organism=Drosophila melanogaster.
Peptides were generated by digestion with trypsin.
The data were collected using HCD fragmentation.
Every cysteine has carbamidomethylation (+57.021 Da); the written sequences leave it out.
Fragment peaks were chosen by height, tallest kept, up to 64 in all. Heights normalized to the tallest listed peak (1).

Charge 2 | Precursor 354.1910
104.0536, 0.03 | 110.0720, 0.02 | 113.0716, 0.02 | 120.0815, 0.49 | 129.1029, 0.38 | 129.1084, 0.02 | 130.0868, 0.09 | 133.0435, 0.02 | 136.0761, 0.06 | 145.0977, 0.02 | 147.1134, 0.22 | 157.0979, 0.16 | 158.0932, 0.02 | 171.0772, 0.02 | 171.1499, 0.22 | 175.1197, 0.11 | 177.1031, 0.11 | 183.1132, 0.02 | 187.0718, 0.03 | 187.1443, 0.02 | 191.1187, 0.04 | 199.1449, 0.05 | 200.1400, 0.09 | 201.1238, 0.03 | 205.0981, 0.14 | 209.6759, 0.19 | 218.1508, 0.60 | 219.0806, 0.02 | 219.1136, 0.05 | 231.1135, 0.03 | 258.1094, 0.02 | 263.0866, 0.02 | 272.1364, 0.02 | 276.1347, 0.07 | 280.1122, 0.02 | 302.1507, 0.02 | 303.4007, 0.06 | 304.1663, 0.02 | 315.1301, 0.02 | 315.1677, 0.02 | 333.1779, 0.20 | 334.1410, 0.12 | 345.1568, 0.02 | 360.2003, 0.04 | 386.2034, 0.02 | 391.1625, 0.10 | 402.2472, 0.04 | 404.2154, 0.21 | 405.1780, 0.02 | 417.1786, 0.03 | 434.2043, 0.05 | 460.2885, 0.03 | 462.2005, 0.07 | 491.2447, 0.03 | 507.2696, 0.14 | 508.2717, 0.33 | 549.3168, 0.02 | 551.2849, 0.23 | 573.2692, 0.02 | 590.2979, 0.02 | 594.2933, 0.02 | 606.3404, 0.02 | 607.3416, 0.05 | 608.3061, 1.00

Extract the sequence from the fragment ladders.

Precursor at m/z 354.1910 and 2+, hence neutral mass 706.367 Da.

y ladder (C-terminus first), start = water + proton (19.018):
y1 147.1134: +128.0956 = K
y2 218.1508: +71.0374 = A
y3 333.1779: +115.0271 = D
y4 404.2154: +71.0375 = A
y5 551.2849: +147.0695 = F
y6 608.3061: +57.0212 = G
Step from the last y ion to MH+: 99.07 = V

We read the b series from the N-terminus, starting from a proton (1.007):
b(n) 157.0979: +156.0906 = possibly R, or G + V (order not shown)
b(n) 304.1663: +147.0684 = F

The matched peptide is VGFADAK, calculated mass 706.365 Da.

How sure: high
Identified fragments:
120.0815	immonium F
129.1029	a2
130.0868	y1-NH3
147.1134	y1
157.0979	b2
177.1031	int. GF-CO
187.0718	int. AD
191.1187	int. FA-CO
200.1400	y2-H2O
201.1238	y2-NH3
205.0981	int. GF
218.1508	y2
219.1136	int. FA
258.1094	int. ADA
276.1347	int. GFA
304.1663	b3
315.1677	y3-H2O
333.1779	y3
334.1410	int. FAD
386.2034	y4-H2O
391.1625	int. GFAD
404.2154	y4
405.1780	int. FADA
551.2849	y5
590.2979	y6-H2O
608.3061	y6